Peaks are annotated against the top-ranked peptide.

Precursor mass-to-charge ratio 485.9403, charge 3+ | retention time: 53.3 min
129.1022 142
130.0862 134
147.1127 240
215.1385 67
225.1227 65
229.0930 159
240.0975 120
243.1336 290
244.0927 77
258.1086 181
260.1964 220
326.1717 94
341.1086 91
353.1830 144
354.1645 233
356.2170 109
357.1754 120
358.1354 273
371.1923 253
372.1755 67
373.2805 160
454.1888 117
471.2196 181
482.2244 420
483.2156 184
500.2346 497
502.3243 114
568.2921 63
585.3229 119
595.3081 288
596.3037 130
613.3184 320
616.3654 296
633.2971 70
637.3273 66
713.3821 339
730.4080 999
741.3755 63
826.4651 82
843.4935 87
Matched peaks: 147.1127 is y1 +K | 260.1964 is y2 +L | 373.2805 is y3 +L | 502.3243 is y4 +E | 616.3654 is y5 +N | 730.4080 is y6 +N | 843.4935 is y7 +L | 258.1086 is b2 +QE | 371.1923 is b3 +L | 500.2346 is b4 +E | 613.3184 is b5 +L | 129.1022 is y1-H2O | 130.0862 is y1-NH3 | 713.3821 is y6-NH3 | 826.4651 is y7-NH3 | 240.0975 is b2-H2O | 353.1830 is b3-H2O | 354.1645 is b3-NH3 | 482.2244 is b4-H2O | 595.3081 is b5-H2O | 585.3229 is a5 | 215.1385 is internal EL-CO | 225.1227 is internal EL-H2O | 229.0930 is internal NN | 243.1336 is internal EL | 244.0927 is internal NE | 356.2170 is internal LEL | 357.1754 is internal NEL | 358.1354 is internal NNE | 372.1755 is internal ELE | 471.2196 is internal LNNE
Interpretation: QELELLNNELLK
How sure: high, 99%
Formula: C64H110N16O22
Mass error: +0.7 ppm
Bond coverage: 10 of 11
Organism: Homo sapiens
Observed mass: 1454.799 Da
Residues whose order the peaks leave open: Q1-E2

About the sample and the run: Sample origin: Homo sapiens. Digestion: trypsin. Method used for fragmentation: HCD.